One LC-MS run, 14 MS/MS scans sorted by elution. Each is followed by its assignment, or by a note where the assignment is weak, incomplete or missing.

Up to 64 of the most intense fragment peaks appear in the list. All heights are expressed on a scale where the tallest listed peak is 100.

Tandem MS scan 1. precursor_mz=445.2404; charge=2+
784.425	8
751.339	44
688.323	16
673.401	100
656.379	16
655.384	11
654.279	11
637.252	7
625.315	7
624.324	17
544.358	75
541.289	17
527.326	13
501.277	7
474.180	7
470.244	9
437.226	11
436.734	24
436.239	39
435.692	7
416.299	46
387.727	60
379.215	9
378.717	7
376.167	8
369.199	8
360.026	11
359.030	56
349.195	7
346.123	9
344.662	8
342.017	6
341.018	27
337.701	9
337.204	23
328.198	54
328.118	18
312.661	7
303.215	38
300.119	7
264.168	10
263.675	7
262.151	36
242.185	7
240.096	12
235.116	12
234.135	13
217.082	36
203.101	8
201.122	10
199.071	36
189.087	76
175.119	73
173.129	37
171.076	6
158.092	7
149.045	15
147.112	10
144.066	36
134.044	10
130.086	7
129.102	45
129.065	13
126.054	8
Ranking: {"DTEQIKR": "99%"}
Share of listed intensity explained: 55% | Cleavages seen: 6 of 6 | Measured neutral mass: 888.466 Da
Annotated peaks:
ion	m/z
y(1)-NH3	158.092
y(1)	175.119
a(2)	189.087
b(2)-H2O	199.071
b(2)	217.082
internal IK	242.185
y(4)-NH3^2	264.168
y(2)	303.215
b(3)-H2O	328.118
y(5)-H2O^2	328.198
y(5)^2	337.204
b(3)	346.123
y(6)-NH3^2	379.215
y(6)^2	387.727
y(3)	416.299
p-H2O^2	436.239
b(4)	474.180
y(4)-NH3	527.326
y(4)	544.358
y(5)-H2O	655.384
y(5)-NH3	656.379
y(5)	673.401

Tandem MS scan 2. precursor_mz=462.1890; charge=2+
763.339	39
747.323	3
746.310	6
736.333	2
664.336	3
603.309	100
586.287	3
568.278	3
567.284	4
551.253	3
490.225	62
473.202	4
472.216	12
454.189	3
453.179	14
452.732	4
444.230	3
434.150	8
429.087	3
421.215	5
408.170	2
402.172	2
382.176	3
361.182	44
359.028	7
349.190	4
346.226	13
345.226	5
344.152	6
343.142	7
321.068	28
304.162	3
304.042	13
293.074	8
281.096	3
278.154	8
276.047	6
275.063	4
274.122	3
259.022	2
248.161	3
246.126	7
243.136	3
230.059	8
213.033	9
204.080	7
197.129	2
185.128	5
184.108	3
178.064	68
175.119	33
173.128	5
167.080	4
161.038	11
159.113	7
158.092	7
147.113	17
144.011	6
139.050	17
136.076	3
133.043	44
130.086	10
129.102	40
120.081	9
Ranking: {"C[+57.0215]C[+57.0215]LEGER": "99%"}
Share of listed intensity explained: 56% | Cleavages seen: 6 of 6 | Measured neutral mass: 922.363 Da
Annotated peaks:
ion	m/z
a(1)	133.043
y(1)-NH3	158.092
y(1)	175.119
internal LE	243.136
internal C[+57.0215]L-CO	246.126
internal C[+57.0215]L	274.122
a(2)	293.074
y(2)	304.162
b(2)	321.068
y(3)-NH3	344.152
y(3)	361.182
y(6)^2	382.176
b(3)	434.150
p-H2O^2	453.179
y(4)-H2O	472.216
y(4)-NH3	473.202
y(4)	490.225
y(5)-NH3	586.287
y(5)	603.309
y(6)-NH3	746.310
y(6)	763.339

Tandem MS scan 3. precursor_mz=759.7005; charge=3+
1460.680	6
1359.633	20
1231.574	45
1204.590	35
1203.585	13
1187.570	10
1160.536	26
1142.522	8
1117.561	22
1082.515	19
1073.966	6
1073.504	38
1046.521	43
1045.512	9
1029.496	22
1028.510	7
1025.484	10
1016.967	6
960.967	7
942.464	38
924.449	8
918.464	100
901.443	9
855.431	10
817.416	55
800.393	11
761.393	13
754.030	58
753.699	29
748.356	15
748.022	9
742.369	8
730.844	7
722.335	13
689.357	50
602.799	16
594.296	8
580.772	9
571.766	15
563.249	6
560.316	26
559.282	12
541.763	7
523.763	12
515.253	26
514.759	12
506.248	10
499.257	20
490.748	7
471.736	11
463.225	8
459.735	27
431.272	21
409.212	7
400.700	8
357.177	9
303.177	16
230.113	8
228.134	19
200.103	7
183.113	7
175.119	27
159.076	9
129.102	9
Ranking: {"LNELRDNSMSAQTQEEKQR": "99%"}
Share of listed intensity explained: 89% | Cleavages seen: 15 of 18 | Measured neutral mass: 2276.080 Da
Annotated peaks:
ion	m/z
internal SA	159.076
y(1)	175.119
internal AQ	200.103
b(2)	228.134
internal QT	230.113
y(2)	303.177
b(3)	357.177
y(6)-NH3^2	400.700
y(6)^2	409.212
y(3)	431.272
y(7)^2	459.735
b(8)-NH3^2	463.225
b(8)^2	471.736
y(8)-H2O^2	514.759
y(8)-NH3^2	515.253
y(8)^2	523.763
y(9)^2	559.282
y(4)	560.316
b(10)-H2O^2	571.766
b(10)^2	580.772
y(10)^2	602.799
y(5)	689.357
b(13)-NH3^2	722.335
b(13)^2	730.844
p-H2O^3	753.699
p-NH3^3	754.030
y(6)-NH3	800.393
y(6)	817.416
b(7)	855.431
y(7)-NH3	901.443
y(7)	918.464
b(8)-H2O	924.449
b(8)	942.464
y(16)^2	960.967
y(17)-NH3^2	1016.967
y(17)^2	1025.484
y(8)-H2O	1028.510
y(8)-NH3	1029.496
a(9)	1045.512
y(8)	1046.521
b(9)	1073.504
y(18)^2	1082.515
y(9)	1117.561
b(10)-H2O	1142.522
b(10)	1160.536
y(10)-NH3	1187.570
a(11)	1203.585
y(10)	1204.590
b(11)	1231.574
b(12)	1359.633
b(13)	1460.680

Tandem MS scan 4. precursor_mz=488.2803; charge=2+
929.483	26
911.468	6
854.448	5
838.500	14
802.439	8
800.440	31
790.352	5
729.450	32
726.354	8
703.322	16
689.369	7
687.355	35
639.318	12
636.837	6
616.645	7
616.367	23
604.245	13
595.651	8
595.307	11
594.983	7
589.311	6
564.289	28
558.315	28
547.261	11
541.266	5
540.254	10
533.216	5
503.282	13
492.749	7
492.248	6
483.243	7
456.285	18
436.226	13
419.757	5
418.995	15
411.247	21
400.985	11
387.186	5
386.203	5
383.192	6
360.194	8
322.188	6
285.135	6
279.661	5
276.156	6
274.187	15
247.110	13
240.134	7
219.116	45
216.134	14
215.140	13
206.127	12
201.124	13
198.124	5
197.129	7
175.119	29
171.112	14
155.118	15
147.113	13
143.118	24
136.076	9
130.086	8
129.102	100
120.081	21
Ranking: {"M[+15.9949]VILVQEK": "99%"}
Share of listed intensity explained: 30% | Cleavages seen: 5 of 7 | Measured neutral mass: 974.546 Da
Annotated peaks:
ion	m/z
y(1)-H2O	129.102
y(1)-NH3	130.086
y(1)	147.113
a(2)	219.116
b(2)	247.110
y(2)	276.156
b(3)	360.194
y(3)-H2O	386.203
y(3)-NH3	387.186
y(4)	503.282
y(5)	616.367
y(6)	729.450

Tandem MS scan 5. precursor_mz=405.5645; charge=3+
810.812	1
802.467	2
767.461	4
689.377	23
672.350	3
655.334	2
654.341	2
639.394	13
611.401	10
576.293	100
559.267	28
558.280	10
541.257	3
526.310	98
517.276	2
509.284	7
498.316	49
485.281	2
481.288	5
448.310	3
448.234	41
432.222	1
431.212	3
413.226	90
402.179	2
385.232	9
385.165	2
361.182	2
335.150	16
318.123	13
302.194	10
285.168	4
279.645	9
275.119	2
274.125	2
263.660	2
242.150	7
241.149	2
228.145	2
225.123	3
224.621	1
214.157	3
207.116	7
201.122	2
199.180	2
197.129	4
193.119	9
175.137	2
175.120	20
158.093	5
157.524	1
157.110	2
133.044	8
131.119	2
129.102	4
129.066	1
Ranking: {"RAGQLLQLC[+57.0215]R": "99%"}
Share of listed intensity explained: 88% | Cleavages seen: 8 of 9 | Measured neutral mass: 1213.672 Da
Annotated peaks:
ion	m/z
internal AG	129.066
imm C(cam)	133.044
y(1)-H2O	157.110
y(1)-NH3	158.093
y(1)	175.120
b(4)^2	207.116
internal QL-CO	214.157
y(3)^2	224.621
b(2)	228.145
internal QL	242.150
b(5)^2	263.660
internal LC[+57.0215]	274.125
b(3)	285.168
y(2)-NH3	318.123
y(2)	335.150
a(4)	385.232
internal QLC[+57.0215]	402.179
b(4)	413.226
y(3)-NH3	431.212
y(3)	448.234
a(5)	498.316
b(5)-NH3	509.284
b(5)	526.310
y(4)-H2O	558.280
y(4)-NH3	559.267
y(4)	576.293
a(6)	611.401
b(6)	639.394
y(5)-NH3	672.350
y(5)	689.377
b(7)	767.461
y(6)	802.467

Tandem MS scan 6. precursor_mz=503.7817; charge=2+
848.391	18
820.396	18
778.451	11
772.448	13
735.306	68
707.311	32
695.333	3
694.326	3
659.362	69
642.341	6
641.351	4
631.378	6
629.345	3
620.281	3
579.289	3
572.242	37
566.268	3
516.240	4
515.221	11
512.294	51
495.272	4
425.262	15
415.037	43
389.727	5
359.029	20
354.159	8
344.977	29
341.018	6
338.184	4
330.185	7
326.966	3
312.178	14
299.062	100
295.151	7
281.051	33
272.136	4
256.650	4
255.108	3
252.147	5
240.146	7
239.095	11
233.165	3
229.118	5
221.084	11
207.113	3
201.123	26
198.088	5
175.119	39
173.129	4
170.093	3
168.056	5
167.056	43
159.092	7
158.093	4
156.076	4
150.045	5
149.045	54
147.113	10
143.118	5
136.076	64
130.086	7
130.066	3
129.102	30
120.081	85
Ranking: {"DIFADKLGK": "45%"}
Measured neutral mass: 1005.549 Da
Annotated peaks:
ion	m/z
imm F	120.081
y(1)-H2O	129.102
y(1)-NH3	130.086
y(1)	147.113
a(2)	201.123
b(2)	229.118
y(7)^2	389.727
p-NH3^2	495.272
y(6)	631.378
y(7)	778.451

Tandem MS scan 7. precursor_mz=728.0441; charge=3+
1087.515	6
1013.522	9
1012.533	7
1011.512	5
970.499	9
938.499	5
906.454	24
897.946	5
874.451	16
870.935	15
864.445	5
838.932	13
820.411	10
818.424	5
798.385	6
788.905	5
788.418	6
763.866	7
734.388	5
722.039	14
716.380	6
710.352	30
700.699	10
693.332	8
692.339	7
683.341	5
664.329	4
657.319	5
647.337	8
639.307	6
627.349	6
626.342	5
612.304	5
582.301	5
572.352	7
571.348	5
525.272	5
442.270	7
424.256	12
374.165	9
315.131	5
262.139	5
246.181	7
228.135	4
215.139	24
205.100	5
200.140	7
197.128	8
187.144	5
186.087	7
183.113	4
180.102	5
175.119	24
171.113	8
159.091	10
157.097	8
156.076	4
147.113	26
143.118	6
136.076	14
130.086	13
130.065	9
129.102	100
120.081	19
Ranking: {"ELKATLSQRLEDM[+15.9949]YNQVK": "90%"}
Share of listed intensity explained: 52% | Cleavages seen: 8 of 17 | Measured neutral mass: 2181.110 Da
Annotated peaks:
ion	m/z
y(1)-H2O	129.102
y(1)-NH3	130.086
imm Y	136.076
y(1)	147.113
a(2)	215.139
y(2)	246.181
b(4)-H2O	424.256
b(4)	442.270
y(16)^3	647.337
p-H2O^3	722.039
y(6)-CH4SO	734.388
y(12)^2	763.866
y(6)	798.385
y(13)^2	820.411
y(14)-CH4SO^2	838.932
y(14)^2	870.935
y(15)-CH4SO^2	874.451
y(15)-NH3^2	897.946
y(15)^2	906.454
y(16)-CH4SO^2	938.499
y(16)^2	970.499

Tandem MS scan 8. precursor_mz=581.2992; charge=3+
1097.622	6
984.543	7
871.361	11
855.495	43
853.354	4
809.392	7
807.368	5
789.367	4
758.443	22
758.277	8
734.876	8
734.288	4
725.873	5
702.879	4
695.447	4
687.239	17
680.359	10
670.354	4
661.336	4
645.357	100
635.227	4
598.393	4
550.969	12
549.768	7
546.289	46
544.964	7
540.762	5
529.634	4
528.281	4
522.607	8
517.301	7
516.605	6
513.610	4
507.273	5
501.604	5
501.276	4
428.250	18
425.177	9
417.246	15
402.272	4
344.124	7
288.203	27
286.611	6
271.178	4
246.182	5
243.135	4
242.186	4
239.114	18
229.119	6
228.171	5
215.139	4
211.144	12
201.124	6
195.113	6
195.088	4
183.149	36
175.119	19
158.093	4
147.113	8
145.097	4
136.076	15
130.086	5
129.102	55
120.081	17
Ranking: {"FKMLIDGQEYDGVVK": "90%"}
Share of listed intensity explained: 19% | Cleavages seen: 6 of 14 | Measured neutral mass: 1740.876 Da
Annotated peaks:
ion	m/z
imm F	120.081
y(1)-H2O	129.102
y(1)-NH3	130.086
imm Y	136.076
y(1)	147.113
y(2)-H2O	228.171
y(2)	246.182
y(4)	402.272
y(5)	517.301
y(6)	680.359
y(7)	809.392

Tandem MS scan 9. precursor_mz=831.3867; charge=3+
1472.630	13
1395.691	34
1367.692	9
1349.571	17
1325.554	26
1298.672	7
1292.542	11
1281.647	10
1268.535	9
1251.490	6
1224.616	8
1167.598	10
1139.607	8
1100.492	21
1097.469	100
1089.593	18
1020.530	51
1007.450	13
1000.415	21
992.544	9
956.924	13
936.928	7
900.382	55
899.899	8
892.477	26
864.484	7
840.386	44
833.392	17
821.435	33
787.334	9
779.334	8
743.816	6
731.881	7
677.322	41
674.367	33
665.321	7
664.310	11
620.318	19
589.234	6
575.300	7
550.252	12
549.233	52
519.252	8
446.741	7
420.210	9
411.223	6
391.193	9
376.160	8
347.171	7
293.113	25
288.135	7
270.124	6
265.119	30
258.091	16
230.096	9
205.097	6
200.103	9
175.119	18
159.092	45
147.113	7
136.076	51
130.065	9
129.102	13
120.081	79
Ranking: {"SRVMTVFAQFGGNPC[+57.0215]YGTQSER": "99%"}
Share of listed intensity explained: 65% | Cleavages seen: 16 of 21 | Measured neutral mass: 2491.138 Da
Annotated peaks:
ion	m/z
imm F	120.081
imm Y	136.076
y(1)	175.119
internal AQ	200.103
internal FG	205.097
internal PC[+57.0215]-CO	230.096
internal PC[+57.0215]	258.091
internal FAQ	347.171
internal FGGN	376.160
y(3)	391.193
b(7)^2	411.223
b(8)^2	446.741
y(4)	519.252
y(9)^2	549.233
b(5)	575.300
b(6)	674.367
y(6)	677.322
b(7)	821.435
y(7)	840.386
b(8)	892.477
b(16)-NH3^2	899.899
b(17)^2	936.928
y(8)	1000.415
b(9)	1020.530
y(9)	1097.469
a(10)	1139.607
b(10)	1167.598
b(11)	1224.616
y(11)	1268.535
b(12)	1281.647
y(12)	1325.554
a(13)	1367.692
b(13)	1395.691
y(13)	1472.630

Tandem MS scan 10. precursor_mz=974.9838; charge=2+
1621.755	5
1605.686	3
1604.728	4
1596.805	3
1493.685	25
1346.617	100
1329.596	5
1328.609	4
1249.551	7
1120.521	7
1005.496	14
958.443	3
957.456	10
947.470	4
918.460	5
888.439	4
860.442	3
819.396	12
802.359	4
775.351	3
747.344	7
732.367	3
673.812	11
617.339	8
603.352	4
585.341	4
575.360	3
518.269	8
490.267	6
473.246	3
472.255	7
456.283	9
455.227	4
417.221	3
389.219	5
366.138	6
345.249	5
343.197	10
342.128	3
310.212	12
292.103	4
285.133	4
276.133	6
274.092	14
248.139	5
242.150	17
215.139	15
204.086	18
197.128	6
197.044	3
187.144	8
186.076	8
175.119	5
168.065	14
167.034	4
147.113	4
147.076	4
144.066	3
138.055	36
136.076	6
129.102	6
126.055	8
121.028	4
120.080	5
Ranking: {"ITIQFPEDSVSDVTQNR": "99%"}
Share of listed intensity explained: 64% | Cleavages seen: 14 of 16 | Measured neutral mass: 1947.953 Da
Annotated peaks:
ion	m/z
imm F	120.080
y(1)	175.119
a(2)	187.144
b(2)-H2O	197.128
b(2)	215.139
internal IQ	242.150
internal QF-CO	248.139
internal QF	276.133
b(3)-H2O	310.212
internal PED	342.128
internal TIQ	343.197
internal IQF	389.219
y(3)	417.221
b(4)	456.283
internal TIQF	490.267
y(4)	518.269
a(5)	575.360
b(5)-H2O	585.341
b(5)	603.352
y(5)	617.339
y(12)^2	673.812
y(6)	732.367
y(13)^2	747.344
y(7)-NH3	802.359
y(7)	819.396
y(8)	918.460
y(9)	1005.496
y(10)	1120.521
y(11)	1249.551
y(12)-H2O	1328.609
y(12)-NH3	1329.596
y(12)	1346.617
y(13)	1493.685
y(14)-NH3	1604.728
y(14)	1621.755

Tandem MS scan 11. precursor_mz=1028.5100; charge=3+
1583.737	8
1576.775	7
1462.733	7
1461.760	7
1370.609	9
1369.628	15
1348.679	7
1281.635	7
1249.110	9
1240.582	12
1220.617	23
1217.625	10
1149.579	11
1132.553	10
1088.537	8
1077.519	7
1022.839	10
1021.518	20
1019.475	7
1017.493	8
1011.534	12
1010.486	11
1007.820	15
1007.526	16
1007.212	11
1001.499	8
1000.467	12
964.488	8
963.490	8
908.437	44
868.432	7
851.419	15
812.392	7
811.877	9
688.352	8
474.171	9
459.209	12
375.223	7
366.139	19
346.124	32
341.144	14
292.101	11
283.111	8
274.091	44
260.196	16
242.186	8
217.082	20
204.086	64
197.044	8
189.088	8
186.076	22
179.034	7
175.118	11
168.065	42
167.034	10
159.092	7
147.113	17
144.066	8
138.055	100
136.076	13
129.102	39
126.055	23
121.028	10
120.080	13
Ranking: {"SEELKTSLEQSM[+15.9949]KDLQAQLGPYTDDLK": "99%"}
Share of listed intensity explained: 37% | Cleavages seen: 16 of 26 | Measured neutral mass: 3082.508 Da
Annotated peaks:
ion	m/z
y(1)-H2O	129.102
imm Y	136.076
y(1)	147.113
a(2)	189.088
b(2)	217.082
y(2)-H2O	242.186
y(2)	260.196
b(3)	346.124
y(3)	375.223
b(4)	459.209
b(6)	688.352
b(14)^2	811.877
y(7)	851.419
b(15)^2	868.432
y(8)	908.437
y(9)	1021.518
p-NH3^3	1022.839
b(19)^2	1088.537
y(10)-NH3	1132.553
y(10)	1149.579
y(11)	1220.617
y(22)^2	1249.110
y(12)	1348.679
y(13)	1461.760
y(14)	1576.775

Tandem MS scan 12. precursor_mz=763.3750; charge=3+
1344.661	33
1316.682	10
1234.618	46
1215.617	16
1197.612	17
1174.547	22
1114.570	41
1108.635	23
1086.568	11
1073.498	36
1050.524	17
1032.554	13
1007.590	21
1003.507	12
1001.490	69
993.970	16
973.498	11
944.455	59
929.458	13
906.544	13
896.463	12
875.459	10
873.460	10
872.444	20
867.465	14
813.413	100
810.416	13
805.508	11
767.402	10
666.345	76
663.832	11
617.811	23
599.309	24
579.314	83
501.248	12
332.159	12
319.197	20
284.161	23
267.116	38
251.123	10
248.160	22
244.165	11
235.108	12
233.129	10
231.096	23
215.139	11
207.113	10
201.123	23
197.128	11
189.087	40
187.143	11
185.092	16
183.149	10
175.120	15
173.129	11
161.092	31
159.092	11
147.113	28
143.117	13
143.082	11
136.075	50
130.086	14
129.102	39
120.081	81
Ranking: {"TSLEGRIDELTEMFSPYATK": "99%"}
Share of listed intensity explained: 75% | Cleavages seen: 14 of 19 | Measured neutral mass: 2287.103 Da
Annotated peaks:
ion	m/z
imm F	120.081
y(1)-H2O	129.102
y(1)-NH3	130.086
imm Y	136.075
y(1)	147.113
a(2)	161.092
internal SL-CO	173.129
internal SP	185.092
internal LT-CO	187.143
b(2)	189.087
internal LT-H2O	197.128
internal SL	201.123
internal FS-CO	207.113
internal LT	215.139
internal TE	231.096
internal FS	235.108
y(2)	248.160
b(3)-H2O	284.161
y(3)	319.197
internal FSP	332.159
b(9)^2	501.248
y(5)	579.314
b(11)-H2O^2	599.309
b(12)-H2O^2	663.832
y(6)	666.345
y(7)	813.413
b(8)	872.444
y(16)^2	929.458
y(8)	944.455
a(9)	973.498
y(17)^2	993.970
b(9)	1001.490
y(18)^2	1050.524
y(9)	1073.498
b(10)	1114.570
y(10)	1174.547
b(11)-H2O	1197.612
b(11)	1215.617
b(12)	1344.661

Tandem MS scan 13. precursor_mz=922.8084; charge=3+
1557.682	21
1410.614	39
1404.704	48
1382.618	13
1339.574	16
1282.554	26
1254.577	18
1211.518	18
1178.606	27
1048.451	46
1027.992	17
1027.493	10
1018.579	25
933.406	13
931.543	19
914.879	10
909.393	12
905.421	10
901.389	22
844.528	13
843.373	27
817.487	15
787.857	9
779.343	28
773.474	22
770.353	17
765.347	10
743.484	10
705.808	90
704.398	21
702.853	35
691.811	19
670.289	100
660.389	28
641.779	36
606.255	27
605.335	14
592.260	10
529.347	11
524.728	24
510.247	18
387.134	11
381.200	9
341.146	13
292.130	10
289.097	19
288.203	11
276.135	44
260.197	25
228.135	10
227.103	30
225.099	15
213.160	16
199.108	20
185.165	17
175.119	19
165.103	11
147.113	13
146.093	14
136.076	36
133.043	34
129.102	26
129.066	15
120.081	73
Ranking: {"VLTYQVLVQC[+57.0215]GTPEC[+57.0215]SSAIMQILR": "99%"}
Share of listed intensity explained: 28% | Cleavages seen: 13 of 23 | Measured neutral mass: 2765.403 Da
Annotated peaks:
ion	m/z
imm C(cam)	133.043
imm Y	136.076
y(1)	175.119
a(2)	185.165
b(2)	213.160
y(2)	288.203
internal PEC[+57.0215]	387.134
y(4)	529.347
b(5)	605.335
y(5)	660.389
y(12)^2	702.853
b(6)	704.398
y(6)	773.474
b(7)	817.487
y(8)	931.543
y(9)	1018.579
y(10)	1178.606
y(12)	1404.704

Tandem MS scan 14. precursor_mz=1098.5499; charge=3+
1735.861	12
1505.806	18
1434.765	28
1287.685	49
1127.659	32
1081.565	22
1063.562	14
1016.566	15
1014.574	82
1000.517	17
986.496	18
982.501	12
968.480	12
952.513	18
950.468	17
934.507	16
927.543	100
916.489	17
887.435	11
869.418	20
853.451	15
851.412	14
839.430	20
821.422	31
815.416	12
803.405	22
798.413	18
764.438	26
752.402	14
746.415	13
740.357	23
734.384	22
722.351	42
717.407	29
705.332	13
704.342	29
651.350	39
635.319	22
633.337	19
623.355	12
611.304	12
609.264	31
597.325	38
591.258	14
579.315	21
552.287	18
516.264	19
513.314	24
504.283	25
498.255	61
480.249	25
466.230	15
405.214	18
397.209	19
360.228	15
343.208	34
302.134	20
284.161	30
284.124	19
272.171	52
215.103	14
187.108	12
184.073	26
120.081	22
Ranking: {"DVSLTVPDTITTWETEAFC[+57.0215]LSPLGFGLAPR": "90%"}
Share of listed intensity explained: 44% | Cleavages seen: 14 of 29 | Measured neutral mass: 3292.628 Da
Annotated peaks:
ion	m/z
imm F	120.081
a(2)	187.108
b(2)	215.103
y(2)	272.171
b(3)-H2O	284.124
b(3)	302.134
y(3)	343.208
b(4)-H2O	397.209
b(5)-H2O	498.255
y(5)	513.314
b(5)	516.264
b(6)-H2O	597.325
y(7)	717.407
y(9)	927.543
y(10)	1014.574
y(11)	1127.659
y(12)	1287.685
y(13)	1434.765
y(14)	1505.806
y(16)	1735.861

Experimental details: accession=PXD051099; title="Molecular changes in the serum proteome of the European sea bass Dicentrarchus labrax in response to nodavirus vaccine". In terms of species, the sample is from Dicentrarchus labrax. Conditions of this sample: material: blood serum. Proteolysis was carried out with trypsin. Instrument: Orbitrap Exploris 480.